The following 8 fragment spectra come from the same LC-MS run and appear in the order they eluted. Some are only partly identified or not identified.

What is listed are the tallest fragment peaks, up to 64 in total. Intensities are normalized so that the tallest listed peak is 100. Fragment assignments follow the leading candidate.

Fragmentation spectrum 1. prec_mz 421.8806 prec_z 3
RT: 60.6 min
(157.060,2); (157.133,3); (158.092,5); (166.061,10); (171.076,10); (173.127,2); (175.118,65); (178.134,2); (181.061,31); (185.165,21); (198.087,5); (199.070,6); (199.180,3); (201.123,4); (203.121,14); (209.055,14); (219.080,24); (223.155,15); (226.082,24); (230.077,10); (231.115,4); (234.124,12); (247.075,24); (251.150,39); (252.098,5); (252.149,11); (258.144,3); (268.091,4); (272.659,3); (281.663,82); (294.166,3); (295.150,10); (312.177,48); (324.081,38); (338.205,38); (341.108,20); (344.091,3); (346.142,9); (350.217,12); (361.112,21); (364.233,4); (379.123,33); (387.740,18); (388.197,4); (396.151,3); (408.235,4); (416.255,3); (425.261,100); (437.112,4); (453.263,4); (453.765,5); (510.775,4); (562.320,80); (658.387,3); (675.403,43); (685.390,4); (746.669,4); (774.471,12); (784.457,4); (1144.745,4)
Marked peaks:
158.092	y1-NH3+
175.118	y1+
203.121	internal-MV-CO
219.080	internal-DM-CO
223.155	internal-LH-CO
226.082	b2-H2O+
230.077	internal-ND
231.115	internal-MV
247.075	internal-DM
251.150	internal-LH
281.663	y4++
294.166	y2-H2O+
295.150	y2-NH3+
312.177	y2+
338.205	y5++
341.108	b3-H2O+
346.142	internal-DMV
350.217	internal-VLH
364.233	internal-LHL
387.740	y6++
408.235	y3-NH3+
425.261	y3+
453.263	y7++
510.775	y8++
562.320	y4+
675.403	y5+
774.471	y6+
Putative peptide: ENDMVLHLHR
Confidence in the match: favoured, 75%

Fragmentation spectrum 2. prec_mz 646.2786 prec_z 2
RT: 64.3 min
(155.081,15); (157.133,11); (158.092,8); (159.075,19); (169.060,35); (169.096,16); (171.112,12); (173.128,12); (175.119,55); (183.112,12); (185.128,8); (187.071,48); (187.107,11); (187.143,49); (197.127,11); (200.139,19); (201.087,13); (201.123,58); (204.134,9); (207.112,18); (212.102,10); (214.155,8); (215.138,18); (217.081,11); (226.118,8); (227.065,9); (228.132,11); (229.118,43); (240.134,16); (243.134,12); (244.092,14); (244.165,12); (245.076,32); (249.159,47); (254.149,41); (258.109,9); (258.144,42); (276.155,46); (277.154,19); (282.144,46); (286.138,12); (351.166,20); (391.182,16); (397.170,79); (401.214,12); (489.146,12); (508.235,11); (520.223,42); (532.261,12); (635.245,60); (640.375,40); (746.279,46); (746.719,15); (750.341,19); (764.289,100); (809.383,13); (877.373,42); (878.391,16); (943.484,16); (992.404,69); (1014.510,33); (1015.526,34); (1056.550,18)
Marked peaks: -
Putative peptide: unknown

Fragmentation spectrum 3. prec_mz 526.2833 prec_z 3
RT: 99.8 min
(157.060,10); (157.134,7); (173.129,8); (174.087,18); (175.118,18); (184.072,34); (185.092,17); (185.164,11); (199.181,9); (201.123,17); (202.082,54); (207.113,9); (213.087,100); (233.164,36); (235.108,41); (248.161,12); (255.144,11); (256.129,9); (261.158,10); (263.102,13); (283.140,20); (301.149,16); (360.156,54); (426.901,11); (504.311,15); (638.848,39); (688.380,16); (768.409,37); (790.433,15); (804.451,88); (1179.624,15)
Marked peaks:
173.129	internal-IS-CO
174.087	a2+
184.072	b2-H2O+
185.092	internal-PD-CO
201.123	internal-IS
202.082	b2+
213.087	internal-PD
233.164	internal-FI-CO
235.108	internal-DF-CO
248.161	y2+
261.158	internal-FI
263.102	internal-DF
283.140	b3-H2O+
301.149	b3+
360.156	internal-PDF
504.311	y4+
638.848	y11++
688.380	y12++
804.451	y7+
1179.624	y10+
Putative peptide: NSVPDFISNVK(me)NTK
Confidence in the match: outside chance, 35%

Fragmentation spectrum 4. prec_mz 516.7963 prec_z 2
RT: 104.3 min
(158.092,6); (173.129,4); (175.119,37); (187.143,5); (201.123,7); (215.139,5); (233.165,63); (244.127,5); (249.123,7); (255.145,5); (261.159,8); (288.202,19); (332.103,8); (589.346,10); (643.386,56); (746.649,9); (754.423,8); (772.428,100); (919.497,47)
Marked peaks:
233.165	a2+
244.127	y2-NH3+
261.159	b2+
643.386	b5+
754.423	b6-H2O+
772.428	b6+
919.497	y7+
Putative peptide: IFP(ox)IRENK
Confidence in the match: uncertain, 45%

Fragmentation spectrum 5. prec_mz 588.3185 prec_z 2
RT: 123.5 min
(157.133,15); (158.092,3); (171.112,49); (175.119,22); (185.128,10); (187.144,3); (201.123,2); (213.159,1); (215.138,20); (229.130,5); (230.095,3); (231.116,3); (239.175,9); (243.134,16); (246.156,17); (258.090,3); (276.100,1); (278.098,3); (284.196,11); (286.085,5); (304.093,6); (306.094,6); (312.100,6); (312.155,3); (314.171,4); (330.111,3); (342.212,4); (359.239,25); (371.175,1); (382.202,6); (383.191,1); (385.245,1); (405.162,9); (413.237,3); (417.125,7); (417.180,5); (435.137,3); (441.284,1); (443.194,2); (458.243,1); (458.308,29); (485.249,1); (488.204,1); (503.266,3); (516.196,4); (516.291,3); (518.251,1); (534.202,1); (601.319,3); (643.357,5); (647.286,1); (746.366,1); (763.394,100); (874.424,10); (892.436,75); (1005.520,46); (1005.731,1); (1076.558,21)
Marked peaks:
157.133	internal-AL-CO
158.092	y1-NH3+
171.112	b2+
175.119	y1+
185.128	internal-AL
213.159	internal-VL
215.138	internal-LE-CO
229.130	y2-NH3+
231.116	internal-MV
243.134	internal-LE
246.156	y2+
276.100	internal-EC(pam)-CO
278.098	internal-C(pam)M-CO
284.196	b3+
286.085	internal-EC(pam)-H2O
304.093	internal-EC(pam)
306.094	internal-C(pam)M
314.171	internal-ALE
342.212	y3-NH3+
359.239	y3+
382.202	y6++
385.245	a4+
405.162	internal-C(pam)MV
413.237	b4+
417.125	internal-EC(pam)M-H2O
417.180	internal-LEC(pam)
435.137	internal-EC(pam)M
441.284	y4-NH3+
458.308	y4+
503.266	y8++
534.202	internal-EC(pam)MV
746.366	y6-NH3+
763.394	y6+
874.424	y7-H2O+
892.436	y7+
1005.520	y8+
1076.558	y9+
Putative peptide: VALEC(pam)MVLAR
Confidence in the match: favoured, 70%

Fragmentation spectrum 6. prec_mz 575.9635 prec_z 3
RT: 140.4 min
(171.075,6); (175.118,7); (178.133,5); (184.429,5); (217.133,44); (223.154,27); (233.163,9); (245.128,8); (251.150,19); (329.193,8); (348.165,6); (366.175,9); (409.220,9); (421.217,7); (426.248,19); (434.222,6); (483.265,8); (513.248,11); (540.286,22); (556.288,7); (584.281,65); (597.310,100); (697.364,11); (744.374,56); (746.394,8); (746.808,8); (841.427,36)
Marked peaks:
175.118	y1+
217.133	internal-PF-CO
223.154	a2+
245.128	internal-PF
251.150	b2+
329.193	y3+
348.165	b3-H2O+
366.175	b3+
409.220	y4-NH3+
421.217	y9++
426.248	y4+
434.222	b8-H2O++
483.265	y5+
513.248	b4+
540.286	y6+
556.288	a5+
584.281	b5+
597.310	y7+
697.364	b6+
744.374	y8+
841.427	y9+
Putative peptide: HIDFALTSPFGGGPPGR
Confidence in the match: favoured, 75%

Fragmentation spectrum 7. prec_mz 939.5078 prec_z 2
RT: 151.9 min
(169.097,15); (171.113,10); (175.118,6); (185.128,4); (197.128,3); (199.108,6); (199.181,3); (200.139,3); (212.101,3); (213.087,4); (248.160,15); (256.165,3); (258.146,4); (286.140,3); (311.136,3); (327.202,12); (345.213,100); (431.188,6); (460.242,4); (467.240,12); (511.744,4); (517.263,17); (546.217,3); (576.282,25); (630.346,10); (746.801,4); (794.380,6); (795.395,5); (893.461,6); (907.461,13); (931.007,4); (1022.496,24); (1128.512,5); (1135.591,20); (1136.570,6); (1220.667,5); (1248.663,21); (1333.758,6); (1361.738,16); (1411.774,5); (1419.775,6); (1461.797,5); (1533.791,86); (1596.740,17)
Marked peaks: -
Putative peptide: unidentified

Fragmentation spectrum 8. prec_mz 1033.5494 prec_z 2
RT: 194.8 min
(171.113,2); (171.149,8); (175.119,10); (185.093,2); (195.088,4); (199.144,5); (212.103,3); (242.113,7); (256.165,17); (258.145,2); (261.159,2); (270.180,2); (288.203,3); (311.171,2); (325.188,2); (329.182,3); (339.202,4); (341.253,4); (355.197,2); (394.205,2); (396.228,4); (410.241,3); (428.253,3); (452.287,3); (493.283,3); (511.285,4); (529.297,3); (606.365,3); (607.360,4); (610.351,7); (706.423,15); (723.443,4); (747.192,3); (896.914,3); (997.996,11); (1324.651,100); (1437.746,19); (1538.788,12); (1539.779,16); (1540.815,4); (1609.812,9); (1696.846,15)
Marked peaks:
171.113	internal-GL
171.149	a2+
175.119	y1+
199.144	b2+
212.103	internal-PN
256.165	b3+
258.145	internal-GLS
261.159	internal-FL
270.180	internal-VGL
288.203	y2+
325.188	internal-LPN
329.182	internal-GLSA
607.360	y5+
610.351	b7-H2O+
706.423	y6+
723.443	b8-H2O+
1324.651	y11+
1437.746	y12+
1538.788	y13+
1539.779	y13+ iso1
1609.812	y14+
1696.846	y15+
Putative peptide: VVGLSATLPNYEDVATFLR with an M+1 precursor
Confidence in the match: secure, 99%
Residues the ladder does not order: P9-D13, A15-F17

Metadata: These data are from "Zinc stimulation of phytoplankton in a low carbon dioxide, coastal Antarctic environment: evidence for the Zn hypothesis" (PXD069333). Shipboard incubation experiments with natural coastal Antarctic phytoplankton communities tested whether zinc, iron and vitamin B12 limit growth. Seawater was amended with iron, zinc, B12, combinations, or the iron chelator desferrioxamine B, and the biomass was analysed by metaproteomics to detect zinc and iron stress proteins. Digestion enzyme: trypsin. Instrument = Orbitrap Fusion.